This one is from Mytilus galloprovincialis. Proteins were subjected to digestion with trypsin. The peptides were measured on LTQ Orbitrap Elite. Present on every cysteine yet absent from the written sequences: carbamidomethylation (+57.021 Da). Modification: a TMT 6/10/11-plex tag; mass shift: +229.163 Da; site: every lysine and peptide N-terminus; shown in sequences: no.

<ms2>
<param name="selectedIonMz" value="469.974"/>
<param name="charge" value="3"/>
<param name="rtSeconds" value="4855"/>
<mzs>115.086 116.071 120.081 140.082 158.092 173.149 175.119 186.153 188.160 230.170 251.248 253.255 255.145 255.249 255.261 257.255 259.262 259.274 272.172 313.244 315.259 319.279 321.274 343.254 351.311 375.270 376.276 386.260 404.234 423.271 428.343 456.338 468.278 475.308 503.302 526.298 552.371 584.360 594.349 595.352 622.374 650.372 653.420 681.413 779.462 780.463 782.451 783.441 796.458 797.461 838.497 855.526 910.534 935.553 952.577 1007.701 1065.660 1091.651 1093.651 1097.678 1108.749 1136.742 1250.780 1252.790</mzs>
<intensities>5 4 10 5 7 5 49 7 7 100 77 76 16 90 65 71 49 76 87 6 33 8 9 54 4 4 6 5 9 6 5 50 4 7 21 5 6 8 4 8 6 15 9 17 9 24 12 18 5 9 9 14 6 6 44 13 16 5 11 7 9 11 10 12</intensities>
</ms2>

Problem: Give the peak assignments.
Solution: 175.119 -> y1 +R, 272.172 -> y2 +P, 855.526 -> y5 +PKE, 952.577 -> y6 +P, 1065.660 -> y7 +L, 343.254 -> b1 +I, 456.338 -> b2 +L, 1007.701 -> b5 +PPK, 1136.742 -> b6 +E, 158.092 -> y1-NH3, 255.145 -> y2-NH3, 838.497 -> y5-NH3, 935.553 -> y6-NH3, 468.278 -> y6-NH3++, 315.259 -> a1, 428.343 -> a2, 1108.749 -> a6, 552.371 -> internal PPK, 584.360 -> internal PKE, 681.413 -> internal PPKE, 230.170 -> tag ion

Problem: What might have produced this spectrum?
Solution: ILPPKEPR (near certain)

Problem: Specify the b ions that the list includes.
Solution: b1, b2, b5 and b6.

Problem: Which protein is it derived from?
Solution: Cofilin (MGAL_10B014486, A0A8B6CVU1), residues 64 to 71 (other genes whose proteins hold it: 2).

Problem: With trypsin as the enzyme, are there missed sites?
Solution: 1 altogether: after K5.

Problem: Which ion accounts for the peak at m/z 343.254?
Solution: The ion at m/z 343.254 is b1, corresponding to the first residue (I), charge 1+.